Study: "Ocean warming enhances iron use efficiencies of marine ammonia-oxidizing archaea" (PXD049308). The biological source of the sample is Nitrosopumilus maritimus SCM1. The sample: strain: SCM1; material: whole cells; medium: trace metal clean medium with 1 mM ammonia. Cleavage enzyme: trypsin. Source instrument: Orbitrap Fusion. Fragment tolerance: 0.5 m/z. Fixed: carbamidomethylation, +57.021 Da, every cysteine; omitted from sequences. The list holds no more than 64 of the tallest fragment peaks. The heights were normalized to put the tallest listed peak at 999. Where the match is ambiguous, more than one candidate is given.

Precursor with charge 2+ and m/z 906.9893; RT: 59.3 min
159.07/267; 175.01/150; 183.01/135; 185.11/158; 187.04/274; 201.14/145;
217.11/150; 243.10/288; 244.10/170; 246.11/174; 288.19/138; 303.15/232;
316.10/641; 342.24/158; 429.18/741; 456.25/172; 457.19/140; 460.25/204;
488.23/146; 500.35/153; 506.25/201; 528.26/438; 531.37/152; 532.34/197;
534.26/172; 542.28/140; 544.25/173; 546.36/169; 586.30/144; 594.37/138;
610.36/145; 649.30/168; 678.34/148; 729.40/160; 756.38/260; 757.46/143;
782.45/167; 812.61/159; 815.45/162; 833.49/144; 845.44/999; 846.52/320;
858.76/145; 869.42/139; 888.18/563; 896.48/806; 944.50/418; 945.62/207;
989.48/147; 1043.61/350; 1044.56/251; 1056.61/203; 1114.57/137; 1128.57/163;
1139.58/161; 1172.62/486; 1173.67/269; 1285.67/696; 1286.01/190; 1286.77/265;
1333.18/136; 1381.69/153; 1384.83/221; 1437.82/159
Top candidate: DAELVIEVVPEIMDLK
Confidence: confident, 99%
Other contenders: none
Chemical formula: C81H137N17O27S
Matched intensity: 47%
Cleavages seen: 9 of 15
From protein: 3-hydroxybutyryl-CoA dehydrogenase (Nmar_1028, A9A3J2)
Position in protein: 83-98
Protein's organism: Nitrosopumilus maritimus
Fragment matches: y7 845.44; b4 429.18; y11 1285.67; b3 316.10; y10 1172.62; b5 528.26; y8 944.50; y9 1043.61; y7 isotope 846.52; b2 187.04; y10 isotope 1173.67; a2 159.07; y9 isotope 1044.56; y12 1384.83; y8 isotope 945.62; y4 506.25; a5 500.35; y4-H2O 488.23; b8 869.42; a3 288.19